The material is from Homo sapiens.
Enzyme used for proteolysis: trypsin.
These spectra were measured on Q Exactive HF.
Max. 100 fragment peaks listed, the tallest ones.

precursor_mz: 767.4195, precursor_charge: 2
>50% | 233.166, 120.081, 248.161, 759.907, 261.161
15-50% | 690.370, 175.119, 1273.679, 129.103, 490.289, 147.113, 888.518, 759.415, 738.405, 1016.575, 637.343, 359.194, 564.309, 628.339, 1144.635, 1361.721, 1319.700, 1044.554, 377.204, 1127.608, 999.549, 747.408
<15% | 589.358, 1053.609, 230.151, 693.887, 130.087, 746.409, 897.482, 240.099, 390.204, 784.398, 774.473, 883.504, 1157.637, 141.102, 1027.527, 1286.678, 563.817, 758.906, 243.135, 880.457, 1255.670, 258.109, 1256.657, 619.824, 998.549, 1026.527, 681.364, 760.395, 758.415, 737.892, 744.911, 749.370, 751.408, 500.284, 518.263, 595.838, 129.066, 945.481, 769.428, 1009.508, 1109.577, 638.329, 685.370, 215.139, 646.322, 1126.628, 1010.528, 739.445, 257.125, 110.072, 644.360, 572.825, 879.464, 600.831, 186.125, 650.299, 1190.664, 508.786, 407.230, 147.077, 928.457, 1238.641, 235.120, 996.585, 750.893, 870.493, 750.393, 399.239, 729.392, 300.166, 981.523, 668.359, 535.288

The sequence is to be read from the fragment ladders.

Converting the precursor at m/z 767.4195 (2+) to neutral mass gives 1532.824 Da.

Starting from water plus a proton (19.018), the y series reads from the C-terminus:
y1 147.113: +128.095 = K
y2 248.161: +101.048 = T
y3 377.204: +129.043 = E
y4 490.289: +113.085 = L/I
y5 589.358: +99.069 = V
y6 774.473: +185.115 = K(+57.02)
y7 888.518: +114.045 = N
y8 1016.575: +128.057 = Q
y9 1144.635: +128.060 = Q
y10 1273.679: +129.044 = E
Interval from the last y ion to the full peptide (MH+): 260.15 = maybe F + L/I; order not shown

b ions, from the N-terminus, starting at a proton (1.007):
b2 261.161: +260.154 = maybe F + L/I; order not shown
b3 390.204: +129.043 = E
b4 518.263: +128.059 = Q
b5 646.322: +128.059 = Q
b7 945.481: +299.159 = maybe L/I + W; order not shown
b8 1044.554: +99.073 = V
b9 1157.637: +113.083 = L/I
b10 1286.678: +129.041 = E
Final b -> MH+ less water: 229.14 = maybe K + T; order not shown

So far the sequence reads (260.154 Da)EQQNK(+57.02)VLETK, with masses in place of the unread parts. L is written for L/I.

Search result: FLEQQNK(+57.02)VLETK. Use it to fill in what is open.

- FL: calculated 260.152, observed 260.154
Its calculated mass is 1532.820 Da, and the precursor gives 1532.824.

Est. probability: 0.90
Peak labels: 233.17 a2+; 120.08 F immonium; 248.16 y2+; 261.16 b2+; 1273.68 y10+; 129.10 y1-H2O+; 490.29 y4+; 147.11 y1+; 888.52 y7+; 1016.58 y8+; 637.34 y10++; 359.19 y3-H2O+; 564.31 y9-NH3++; 628.34 y10-H2O++; 1144.64 y9+; 1044.55 b8+; 377.20 y3+; 1127.61 y9-NH3+; 999.55 y8-NH3+; 589.36 y5+; 230.15 y2-H2O+; 693.89 y11++; 130.09 y1-NH3+; 240.10 internal EQ-H2O; 390.20 b3+; 774.47 y6+; 1157.64 b9+; 1027.53 b8-NH3+; 1286.68 b10+; 563.82 y9-H2O++; 758.91 precursor-NH3++; 243.14 internal LE; 1255.67 y10-H2O+; 258.11 internal EQ; 1256.66 y10-NH3+; 758.42 precursor-H2O++; 518.26 b4+; 945.48 b7+; 215.14 internal LE-CO; 646.32 b5+; 1126.63 y9-H2O+; 257.13 internal QQ; 572.83 y9++; 928.46 b7-NH3+; 399.24 internal NK(+57.02)V; 300.17 internal NK(+57.02)